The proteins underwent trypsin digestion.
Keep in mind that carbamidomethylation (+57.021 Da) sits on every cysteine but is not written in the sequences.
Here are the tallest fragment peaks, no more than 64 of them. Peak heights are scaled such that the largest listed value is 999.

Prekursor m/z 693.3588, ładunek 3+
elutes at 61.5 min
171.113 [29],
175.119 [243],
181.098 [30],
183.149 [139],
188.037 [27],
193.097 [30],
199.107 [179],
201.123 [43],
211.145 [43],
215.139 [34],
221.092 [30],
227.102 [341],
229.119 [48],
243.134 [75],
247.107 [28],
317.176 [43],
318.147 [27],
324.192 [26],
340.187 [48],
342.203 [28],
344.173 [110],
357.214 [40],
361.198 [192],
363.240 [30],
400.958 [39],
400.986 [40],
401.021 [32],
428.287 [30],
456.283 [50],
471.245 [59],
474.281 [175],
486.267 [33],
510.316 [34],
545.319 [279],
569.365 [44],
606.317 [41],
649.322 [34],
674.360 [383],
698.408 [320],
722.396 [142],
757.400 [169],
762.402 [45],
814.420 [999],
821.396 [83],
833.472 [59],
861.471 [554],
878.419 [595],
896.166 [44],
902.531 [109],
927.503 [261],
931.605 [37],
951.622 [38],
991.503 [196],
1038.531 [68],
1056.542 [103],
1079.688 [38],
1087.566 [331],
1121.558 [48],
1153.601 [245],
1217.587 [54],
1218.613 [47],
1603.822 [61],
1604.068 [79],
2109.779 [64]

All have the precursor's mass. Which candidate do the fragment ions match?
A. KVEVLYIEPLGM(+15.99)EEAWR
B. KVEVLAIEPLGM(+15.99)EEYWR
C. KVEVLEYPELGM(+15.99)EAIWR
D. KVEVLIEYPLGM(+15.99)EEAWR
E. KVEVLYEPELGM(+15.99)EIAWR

C, namely KVEVLEYPELGM(+15.99)EAIWR. Matched b and y ions stand at 5 for A, 5 for B, 15 for C, 5 for D and 13 for E.

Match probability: 99%
Interpreted peaks: 171.113 (internal LG), 175.119 (y(1)), 199.107 (internal PE-CO), 201.123 (internal VE-CO), 211.145 (b(2)-NH3), 215.139 (internal LE-CO), 227.102 (internal PE), 229.119 (internal VE), 243.134 (internal LE), 318.147 (internal LGM(+15.99)), 324.192 (internal EVL-H2O), 340.187 (b(3)-NH3), 342.203 (internal EVL), 344.173 (y(2)-NH3), 357.214 (b(3)), 361.198 (y(2)), 428.287 (a(4)), 456.283 (b(4)), 471.245 (internal EVLE), 474.281 (y(3)), 545.319 (y(4)), 569.365 (b(5)), 674.360 (y(5)), 698.408 (b(6)), 757.400 (y(6)-CH4SO), 814.420 (y(7)-CH4SO), 821.396 (y(6)), 833.472 (a(7)), 861.471 (b(7)), 878.419 (y(7)), 927.503 (y(8)-CH4SO), 991.503 (y(8)), 1056.542 (y(9)-CH4SO), 1087.566 (b(9)), 1153.601 (y(10)-CH4SO), 1217.587 (y(10))